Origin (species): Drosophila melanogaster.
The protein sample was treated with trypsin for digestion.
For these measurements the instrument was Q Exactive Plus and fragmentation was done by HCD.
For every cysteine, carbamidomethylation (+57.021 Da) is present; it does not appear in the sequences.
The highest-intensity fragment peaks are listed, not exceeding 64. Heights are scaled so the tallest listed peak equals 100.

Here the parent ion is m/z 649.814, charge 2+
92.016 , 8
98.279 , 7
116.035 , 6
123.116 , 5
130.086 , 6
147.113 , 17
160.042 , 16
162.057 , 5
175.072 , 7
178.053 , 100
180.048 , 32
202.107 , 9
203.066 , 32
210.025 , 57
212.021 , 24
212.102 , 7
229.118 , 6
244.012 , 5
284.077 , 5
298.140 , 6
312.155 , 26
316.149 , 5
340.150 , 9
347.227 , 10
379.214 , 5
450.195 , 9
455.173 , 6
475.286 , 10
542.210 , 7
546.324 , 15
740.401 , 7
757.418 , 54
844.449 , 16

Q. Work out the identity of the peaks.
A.
* 757.42 = y8
* 312.16 = a3
* 147.11 = y1
* 844.45 = y9
* 546.32 = y6
* 347.23 = y3
* 475.29 = y5
* 340.15 = b3
* 542.21 = b5
* 130.09 = y1-NH3
* 298.14 = int(IDS-H2O)
* 455.17 = b4
* 316.15 = int(IDS)
* 379.21 = y8^2

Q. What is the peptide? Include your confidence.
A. [Gln->pyro-Glu]-QDIDSPNAGATVK 99%

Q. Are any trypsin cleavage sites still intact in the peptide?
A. Zero missed sites.